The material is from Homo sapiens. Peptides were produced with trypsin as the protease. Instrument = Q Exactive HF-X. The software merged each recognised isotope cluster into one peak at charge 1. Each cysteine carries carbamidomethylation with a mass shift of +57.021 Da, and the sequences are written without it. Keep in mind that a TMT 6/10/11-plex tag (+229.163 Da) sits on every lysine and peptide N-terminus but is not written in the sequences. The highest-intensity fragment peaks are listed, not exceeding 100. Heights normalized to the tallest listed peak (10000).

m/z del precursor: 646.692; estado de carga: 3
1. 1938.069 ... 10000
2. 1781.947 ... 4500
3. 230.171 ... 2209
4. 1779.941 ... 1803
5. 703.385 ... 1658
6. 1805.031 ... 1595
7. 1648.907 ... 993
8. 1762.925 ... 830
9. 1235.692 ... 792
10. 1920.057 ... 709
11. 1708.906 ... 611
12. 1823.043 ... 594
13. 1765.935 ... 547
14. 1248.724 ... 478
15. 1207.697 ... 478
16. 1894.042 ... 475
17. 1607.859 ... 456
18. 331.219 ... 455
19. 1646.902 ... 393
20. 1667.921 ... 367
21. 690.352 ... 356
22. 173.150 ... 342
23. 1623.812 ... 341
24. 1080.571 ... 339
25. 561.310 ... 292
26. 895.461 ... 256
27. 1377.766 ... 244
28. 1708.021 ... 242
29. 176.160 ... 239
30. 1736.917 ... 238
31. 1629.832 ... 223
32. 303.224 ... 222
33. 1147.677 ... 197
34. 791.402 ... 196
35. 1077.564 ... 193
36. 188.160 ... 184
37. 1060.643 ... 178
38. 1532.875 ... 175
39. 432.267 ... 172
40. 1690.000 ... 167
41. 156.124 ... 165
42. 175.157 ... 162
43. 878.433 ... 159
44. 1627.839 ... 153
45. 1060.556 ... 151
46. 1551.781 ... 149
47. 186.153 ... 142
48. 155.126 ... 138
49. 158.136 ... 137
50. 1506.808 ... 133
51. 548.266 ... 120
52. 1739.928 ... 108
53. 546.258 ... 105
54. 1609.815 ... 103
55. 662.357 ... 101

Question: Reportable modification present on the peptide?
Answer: Negative.

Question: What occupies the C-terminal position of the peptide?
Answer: D, that is, aspartate.

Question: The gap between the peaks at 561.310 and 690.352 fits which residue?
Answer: They sit 129.042 apart, and that matches glutamate (E) (residue mass 129.043).

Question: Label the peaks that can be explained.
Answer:
230.171,whole tag
303.224,a1
331.219,b1
432.267,b2
561.310,b3
662.357,a4
690.352,b4
703.385,y4
791.402,b5
878.433,b6
1060.643,y5
1147.677,y6
1207.697,a7
1235.692,b7
1248.724,y7
1377.766,y8
1506.808,y9
1607.859,y10
1690.000,b9
1805.031,b10
1938.069,parent

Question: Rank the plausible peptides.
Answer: TTEETSKPKDD - very high, 99%